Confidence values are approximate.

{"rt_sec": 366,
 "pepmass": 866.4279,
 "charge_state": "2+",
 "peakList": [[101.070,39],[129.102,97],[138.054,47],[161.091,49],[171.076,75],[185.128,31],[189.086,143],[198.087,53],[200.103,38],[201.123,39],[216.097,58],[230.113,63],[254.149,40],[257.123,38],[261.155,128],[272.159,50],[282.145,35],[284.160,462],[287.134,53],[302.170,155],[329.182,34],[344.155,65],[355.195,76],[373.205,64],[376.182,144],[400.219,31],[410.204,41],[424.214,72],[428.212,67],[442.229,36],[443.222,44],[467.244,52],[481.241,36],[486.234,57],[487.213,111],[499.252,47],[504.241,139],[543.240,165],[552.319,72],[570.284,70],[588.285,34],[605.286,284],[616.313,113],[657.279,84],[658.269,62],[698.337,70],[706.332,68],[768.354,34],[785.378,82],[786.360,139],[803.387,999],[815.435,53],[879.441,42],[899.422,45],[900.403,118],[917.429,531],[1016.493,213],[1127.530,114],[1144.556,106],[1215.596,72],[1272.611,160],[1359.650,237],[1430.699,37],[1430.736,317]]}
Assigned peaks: {"imm Q": 101.070, "y1-18": 129.102, "a2": 161.091, "b2-18": 171.076, "int LA": 185.128, "b2": 189.086, "int ASG-18": 198.087, "int AQ": 200.103, "int SL": 201.123, "int ASG": 216.097, "int TQ": 230.113, "int SLA-18": 254.149, "int GAQ": 257.123, "y2": 261.155, "int SLA": 272.159, "b3-18": 284.160, "int ASGA": 287.134, "b3": 302.170, "int LASG": 329.182, "int SGAQ": 344.155, "b4-18": 355.195, "b4": 373.205, "y3": 376.182, "int PTTQ": 428.212, "b5-18": 442.229, "y4-18": 486.234, "y4-17": 487.213, "b6-18": 499.252, "y4": 504.241, "int PTTQD": 543.240, "b7-18": 570.284, "y5": 605.286, "int PTTQDN": 657.279, "b8-18": 698.337, "y6": 706.332, "y7-18": 785.378, "y7-17": 786.360, "y7": 803.387, "b9": 815.435, "y8-18": 899.422, "y8-17": 900.403, "y8": 917.429, "y9": 1016.493, "y10-17": 1127.530, "y10": 1144.556, "y11": 1215.596, "y12": 1272.611, "y13": 1359.650, "y14": 1430.699}
Interpretation: TSLASGAQVNPTTQDNK [99%]
Modifications: none; Calculated mass: 1730.8435 Da; Share of listed intensity explained: 86%; Backbone bonds with an ion: 14 of 16; Precursor neutral mass: 1730.841 Da

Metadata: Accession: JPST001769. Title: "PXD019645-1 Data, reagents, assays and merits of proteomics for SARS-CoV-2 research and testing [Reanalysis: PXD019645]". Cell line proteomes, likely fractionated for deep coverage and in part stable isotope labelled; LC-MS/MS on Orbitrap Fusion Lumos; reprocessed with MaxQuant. Protein digestion was performed with trypsin. The spectra were recorded on Orbitrap Fusion Lumos.